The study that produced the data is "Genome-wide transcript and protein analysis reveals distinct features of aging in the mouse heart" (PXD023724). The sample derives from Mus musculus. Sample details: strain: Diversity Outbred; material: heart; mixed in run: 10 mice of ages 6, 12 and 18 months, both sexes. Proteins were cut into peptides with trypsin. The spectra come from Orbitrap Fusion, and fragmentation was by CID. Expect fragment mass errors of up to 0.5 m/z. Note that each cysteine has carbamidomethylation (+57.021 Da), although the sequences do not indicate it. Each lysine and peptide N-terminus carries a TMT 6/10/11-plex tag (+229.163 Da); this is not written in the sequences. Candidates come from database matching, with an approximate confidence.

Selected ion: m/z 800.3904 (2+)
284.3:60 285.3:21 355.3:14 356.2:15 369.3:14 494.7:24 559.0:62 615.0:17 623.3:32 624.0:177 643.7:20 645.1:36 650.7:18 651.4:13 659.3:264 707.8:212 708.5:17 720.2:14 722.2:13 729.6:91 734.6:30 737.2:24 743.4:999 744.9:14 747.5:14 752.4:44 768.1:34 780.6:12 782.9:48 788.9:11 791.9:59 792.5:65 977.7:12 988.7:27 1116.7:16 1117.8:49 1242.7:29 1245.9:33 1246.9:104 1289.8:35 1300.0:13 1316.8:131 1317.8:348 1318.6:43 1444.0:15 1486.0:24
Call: ERQASGEEEAPAP
Probability: 95%
Mass error: -4.8 ppm; Explained intensity: 23%; Backbone bonds with an ion: 4 of 12; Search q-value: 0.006; Protein: Mitochondrial inner membrane m-AAA protease component paraplegin (Spg7, Q3ULF4); Protein positions: 769-781
Ion assignments: y3 (284.3), y4 (355.3), b8^2 (559.0), b10^2 (659.3), b11^2 (707.8), b8 (1116.7), b9 (1245.9), b10 (1316.8)